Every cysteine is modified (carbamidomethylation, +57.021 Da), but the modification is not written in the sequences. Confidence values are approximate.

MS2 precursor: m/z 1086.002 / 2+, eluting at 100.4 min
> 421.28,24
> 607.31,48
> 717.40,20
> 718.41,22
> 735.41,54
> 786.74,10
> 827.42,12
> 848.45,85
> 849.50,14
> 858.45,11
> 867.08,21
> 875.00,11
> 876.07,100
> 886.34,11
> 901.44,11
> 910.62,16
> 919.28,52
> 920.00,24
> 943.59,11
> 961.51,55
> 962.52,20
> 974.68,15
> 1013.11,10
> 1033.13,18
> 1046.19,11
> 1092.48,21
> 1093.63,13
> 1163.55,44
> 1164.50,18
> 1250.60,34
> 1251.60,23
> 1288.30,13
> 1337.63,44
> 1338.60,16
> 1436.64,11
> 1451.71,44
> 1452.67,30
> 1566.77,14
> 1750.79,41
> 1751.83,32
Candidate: GFESPSDNSSAMLLQWHEK(+8)
Reliability: near certain
Not ruled out: none in contention
Mods: a heavy SILAC label on K19
Chemical formula: C88[13C]6H139N23[15N]2O32S
Share of listed intensity explained: 87%
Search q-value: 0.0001
Taxon: Homo sapiens
Precursor neutral mass: 2169.989 Da
Residues whose order the peaks leave open: G1-E3, W16-K19
Ion assignments:
mz,ion
607.31,y4
735.41,y5
848.45,y6
961.51,y7
1092.48,y8
1163.55,y9
1250.60,y10
1337.63,y11
1451.71,y12
1566.77,y13
827.42,y14++
1750.79,y15
876.07,y15++
919.28,y16++
1436.64,b14
718.41,y5-NH3
943.59,y7-H2O
867.08,y15-H2O++
910.62,y16-H2O++
421.28,y3 or b4
717.40,y5-H2O or y12-H2O++
849.50,y6 isotope
962.52,y7 isotope
1093.63,y8 isotope
1164.50,y9 isotope
1251.60,y10 isotope
1338.60,y11 isotope
1452.67,y12 isotope
1751.83,y15 isotope

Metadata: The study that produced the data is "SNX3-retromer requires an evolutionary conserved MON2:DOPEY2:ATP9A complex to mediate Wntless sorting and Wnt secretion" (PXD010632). The sample analysed here came from Homo sapiens. Sample conditions: strain: RPE-1; material: cell lysate; extract: GFP nanotrap immunoprecipitation; silac channels: GFP (light), GFP-SNX3 (medium), GFP-SNX12 (heavy). The protein sample was treated with trypsin for digestion. These are CID spectra acquired on LTQ Orbitrap Velos. Expect fragment mass errors of up to 0.5 m/z.